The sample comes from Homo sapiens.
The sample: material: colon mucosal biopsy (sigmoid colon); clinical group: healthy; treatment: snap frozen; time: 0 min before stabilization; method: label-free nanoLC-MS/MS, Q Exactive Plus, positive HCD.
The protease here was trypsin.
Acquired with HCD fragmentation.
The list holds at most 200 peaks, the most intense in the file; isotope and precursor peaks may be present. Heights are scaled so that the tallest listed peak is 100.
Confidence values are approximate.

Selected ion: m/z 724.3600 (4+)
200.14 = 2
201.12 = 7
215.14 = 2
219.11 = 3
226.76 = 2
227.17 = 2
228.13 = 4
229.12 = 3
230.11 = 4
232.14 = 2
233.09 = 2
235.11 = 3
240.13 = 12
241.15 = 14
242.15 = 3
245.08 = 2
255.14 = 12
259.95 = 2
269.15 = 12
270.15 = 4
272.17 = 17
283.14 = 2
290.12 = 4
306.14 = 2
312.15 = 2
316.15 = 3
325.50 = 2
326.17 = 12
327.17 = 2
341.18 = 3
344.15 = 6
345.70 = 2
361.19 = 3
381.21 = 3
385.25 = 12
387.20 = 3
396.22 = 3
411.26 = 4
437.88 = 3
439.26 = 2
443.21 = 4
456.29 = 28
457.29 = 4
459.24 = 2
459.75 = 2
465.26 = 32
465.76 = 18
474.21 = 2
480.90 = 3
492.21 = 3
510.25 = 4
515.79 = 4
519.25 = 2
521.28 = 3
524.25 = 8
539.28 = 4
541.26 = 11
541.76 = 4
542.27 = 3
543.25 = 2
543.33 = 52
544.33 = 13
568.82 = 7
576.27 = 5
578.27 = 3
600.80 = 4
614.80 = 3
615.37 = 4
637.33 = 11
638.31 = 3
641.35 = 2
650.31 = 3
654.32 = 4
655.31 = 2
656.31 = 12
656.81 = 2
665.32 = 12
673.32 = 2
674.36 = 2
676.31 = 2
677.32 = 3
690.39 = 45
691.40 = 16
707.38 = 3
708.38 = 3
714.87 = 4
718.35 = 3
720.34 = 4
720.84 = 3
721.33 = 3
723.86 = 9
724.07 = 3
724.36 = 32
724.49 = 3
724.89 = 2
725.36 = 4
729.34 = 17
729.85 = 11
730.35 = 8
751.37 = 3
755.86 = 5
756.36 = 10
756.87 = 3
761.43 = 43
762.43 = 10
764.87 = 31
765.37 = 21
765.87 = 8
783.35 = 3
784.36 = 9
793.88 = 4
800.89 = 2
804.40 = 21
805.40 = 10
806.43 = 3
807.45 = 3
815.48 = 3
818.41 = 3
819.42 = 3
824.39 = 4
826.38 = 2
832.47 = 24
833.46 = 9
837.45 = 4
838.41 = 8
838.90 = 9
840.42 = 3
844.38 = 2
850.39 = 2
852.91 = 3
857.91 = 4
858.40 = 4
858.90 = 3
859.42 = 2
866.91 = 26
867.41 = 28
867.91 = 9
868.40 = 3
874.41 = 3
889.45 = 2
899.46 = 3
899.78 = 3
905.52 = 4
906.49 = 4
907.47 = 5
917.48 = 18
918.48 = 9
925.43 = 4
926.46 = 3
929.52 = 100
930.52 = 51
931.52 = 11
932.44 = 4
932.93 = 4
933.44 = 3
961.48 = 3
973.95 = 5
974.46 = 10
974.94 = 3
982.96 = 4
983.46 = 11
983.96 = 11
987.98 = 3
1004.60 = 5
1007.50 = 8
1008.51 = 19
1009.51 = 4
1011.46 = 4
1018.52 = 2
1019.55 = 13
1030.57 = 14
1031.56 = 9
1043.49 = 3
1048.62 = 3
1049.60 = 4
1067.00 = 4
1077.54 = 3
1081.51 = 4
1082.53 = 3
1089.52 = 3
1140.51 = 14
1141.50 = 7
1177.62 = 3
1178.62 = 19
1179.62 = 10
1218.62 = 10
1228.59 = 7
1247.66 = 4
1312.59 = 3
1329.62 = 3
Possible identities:
  KEEHLSIEDFTQAFGMTPAAFSALPR selected as M+1 (highly likely, 90%)
Formula: C130H197N33O40S
Share of listed intensity explained: 63%
Backbone bonds with an ion: 19 of 25
Protein's organism: Homo sapiens
Residues whose order the peaks leave open: K1-H4, S6-I7, E8-D9, P25-R26
Identified fragments: y2 272.17; y3 385.25; y4 456.29; y5 543.33; y6 690.39; y6(2+) 345.70; y7 761.43; y7(2+) 381.21; y8 832.47; y9 929.52; y9(2+) 465.26; y10 1030.57; y10(2+) 515.79; y12 1218.62; b4 524.25; b5 637.33; b7 837.45; b9 1081.51; b9(2+) 541.26; b10 1228.59; b10(2+) 614.80; b11 1329.62; b11(2+) 665.32; b12(2+) 729.34; b13(2+) 764.87; b13(3+) 510.25; b14(2+) 838.41; b15(2+) 866.91; b15(3+) 578.27; b16(2+) 932.44; b17(2+) 982.96; b19(2+) 1067.00; b21(3+) 784.36; y2-17 255.14; y4-17 439.26; b2-18 240.13; b7-18 819.42; b11-17 1312.59; b11-18(2+) 656.31; b12-18(2+) 720.34; b13-18(2+) 755.86; b13-17(2+) 756.36; b15-18(2+) 857.91; b17-18(2+) 973.95; b17-17(2+) 974.46; internal LS 201.12; internal AF 219.11; internal TQ 230.11; internal MT 233.09; internal FS 235.11; internal ED 245.08; internal GMT 290.12; internal AFS 306.14; internal TPAA 341.18; internal PAAF 387.20; internal DFTQ 492.21; y4+i 457.29; y9(2+)+i 465.76; b9(2+)+i 541.76; y5+i 544.33; y6+i 691.40; b12-18(2+)+i 720.84; b12(2+)+i 729.85; b12(2+)+2i 730.35; b13-17(2+)+i 756.87; y7+i 762.43; b13(2+)+i 765.37; b13(2+)+2i 765.87; y8+i 833.46; b15(2+)+i 867.41; b15(2+)+2i 867.91; y9+i 930.52; y9+2i 931.52; b17(2+)+i 983.46; b17(2+)+2i 983.96